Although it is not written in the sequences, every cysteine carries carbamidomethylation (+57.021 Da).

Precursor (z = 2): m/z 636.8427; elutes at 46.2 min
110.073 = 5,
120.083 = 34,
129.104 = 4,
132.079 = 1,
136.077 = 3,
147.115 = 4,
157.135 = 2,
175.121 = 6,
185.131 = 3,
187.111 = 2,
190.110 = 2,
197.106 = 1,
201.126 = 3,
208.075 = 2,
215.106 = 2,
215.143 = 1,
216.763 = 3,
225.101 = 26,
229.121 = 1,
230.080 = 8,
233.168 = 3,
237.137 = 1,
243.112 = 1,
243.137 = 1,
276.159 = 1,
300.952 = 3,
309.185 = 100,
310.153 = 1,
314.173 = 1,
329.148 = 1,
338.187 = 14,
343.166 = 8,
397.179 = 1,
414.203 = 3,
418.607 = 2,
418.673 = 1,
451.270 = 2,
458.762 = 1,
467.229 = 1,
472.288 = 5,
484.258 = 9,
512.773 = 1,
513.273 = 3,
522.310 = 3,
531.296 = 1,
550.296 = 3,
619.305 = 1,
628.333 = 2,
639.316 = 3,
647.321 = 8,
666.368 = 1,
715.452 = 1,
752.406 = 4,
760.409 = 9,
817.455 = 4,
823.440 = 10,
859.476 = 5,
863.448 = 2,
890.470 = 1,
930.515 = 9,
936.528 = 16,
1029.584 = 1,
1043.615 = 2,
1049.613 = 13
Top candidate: NDIAVLYPPN(deam)R (0.95)
Mass error: +15.6 ppm
Explained intensity: 20%
Bonds covered: 7 of 10
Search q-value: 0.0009
Observed mass: 1271.671 Da
Order not shown by the fragments: N1-D2, P8-N10
Assignments: {"y1": 175.121, "y4": 484.258, "y5": 647.321, "y6": 760.409, "y7": 859.476, "y8": 930.515, "b2": 230.080, "b3": 343.166, "b4": 414.203, "b5": 513.273, "y4-NH3": 467.229, "b4-NH3": 397.179, "parent-NH3++": 628.333, "imm. Y": 136.077}

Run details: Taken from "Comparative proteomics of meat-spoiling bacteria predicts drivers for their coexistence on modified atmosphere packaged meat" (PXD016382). Recorded for this sample: material: bacterial cells; medium: meat simulation medium; time: exponential growth phase. Digested with trypsin. Instrument and fragmentation method: Q Exactive HF-X, HCD.